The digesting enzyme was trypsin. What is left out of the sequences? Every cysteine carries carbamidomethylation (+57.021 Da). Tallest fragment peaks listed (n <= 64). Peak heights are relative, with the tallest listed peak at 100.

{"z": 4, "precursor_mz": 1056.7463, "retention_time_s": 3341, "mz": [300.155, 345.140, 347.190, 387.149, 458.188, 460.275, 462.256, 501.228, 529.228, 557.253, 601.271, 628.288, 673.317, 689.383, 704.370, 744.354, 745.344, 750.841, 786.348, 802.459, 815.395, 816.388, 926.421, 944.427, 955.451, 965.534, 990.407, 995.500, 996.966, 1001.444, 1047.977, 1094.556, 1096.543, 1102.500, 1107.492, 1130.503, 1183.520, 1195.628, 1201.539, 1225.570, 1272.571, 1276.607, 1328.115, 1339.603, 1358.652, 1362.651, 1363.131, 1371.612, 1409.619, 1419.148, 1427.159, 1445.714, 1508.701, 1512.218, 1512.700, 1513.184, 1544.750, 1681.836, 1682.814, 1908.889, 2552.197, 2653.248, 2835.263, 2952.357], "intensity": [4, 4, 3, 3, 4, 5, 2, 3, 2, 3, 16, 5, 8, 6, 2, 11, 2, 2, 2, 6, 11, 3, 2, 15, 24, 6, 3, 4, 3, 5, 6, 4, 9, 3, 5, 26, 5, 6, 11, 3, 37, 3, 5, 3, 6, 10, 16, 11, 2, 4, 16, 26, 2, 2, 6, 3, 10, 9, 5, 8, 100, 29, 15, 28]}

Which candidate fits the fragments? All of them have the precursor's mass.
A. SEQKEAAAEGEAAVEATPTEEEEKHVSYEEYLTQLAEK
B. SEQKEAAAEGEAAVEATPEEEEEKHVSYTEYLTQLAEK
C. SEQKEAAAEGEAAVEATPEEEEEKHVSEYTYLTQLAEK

Answer: B
Matched fragment ions of the b and y series: 27 for A, 30 for B and 28 for C.

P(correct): 99%
Labelled peaks:
mz,ion
300.155,int. AVE
345.140,b3
347.190,y3
387.149,int. AEGE
460.275,y4
501.228,b10++
601.271,b12++
628.288,b13-NH3++
673.317,b6
689.383,y6
744.354,b7
750.841,b15++
786.348,b16++
802.459,y7
815.395,b8
926.421,b9-H2O
944.427,b9
965.534,y8
1001.444,b10
1094.556,y9
1102.500,a11
1130.503,b11
1183.520,b12-H2O
1195.628,y10
1201.539,b12
1272.571,b13
1276.607,y21++
1362.651,y23++
1371.612,b14
1427.159,y24++
1445.714,y12
1512.218,y26++
1681.836,y14
2552.197,y21
2653.248,y22
2952.357,y25